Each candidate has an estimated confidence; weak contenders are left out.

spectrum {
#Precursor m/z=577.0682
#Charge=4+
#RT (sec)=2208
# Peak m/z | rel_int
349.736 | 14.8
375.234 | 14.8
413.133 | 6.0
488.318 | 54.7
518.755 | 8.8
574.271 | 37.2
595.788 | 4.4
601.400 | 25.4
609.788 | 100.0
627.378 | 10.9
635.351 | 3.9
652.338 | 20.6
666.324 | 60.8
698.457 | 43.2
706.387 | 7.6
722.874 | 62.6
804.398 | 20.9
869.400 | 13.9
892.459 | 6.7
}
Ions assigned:
349.736  y6++
375.234  y3
488.318  y4
574.271  b11++
601.400  y5
609.788  b12++
666.324  b13++
698.457  y6
722.874  b14++
804.398  b15++
Call: GGDITFHGPHQAILYPIISLR
ID confidence: 90%
Runners-up: n/a
Formula: C107H165N29O28
Monoisotopic mass: 2304.2379 Da
Matched intensity: 84%
Backbone bonds with an ion: 8 of 20
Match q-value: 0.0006
Order not fixed by the main ion series: G1-Q11, S19-R21

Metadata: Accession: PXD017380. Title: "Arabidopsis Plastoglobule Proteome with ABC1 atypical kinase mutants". The specimen is from Arabidopsis thaliana. The sample: strain: Col-0; time: 2.5 weeks growth; medium: soil, 16 hour photoperiod. The proteins had been digested by trypsin. Measurements were performed with Q Exactive as the instrument.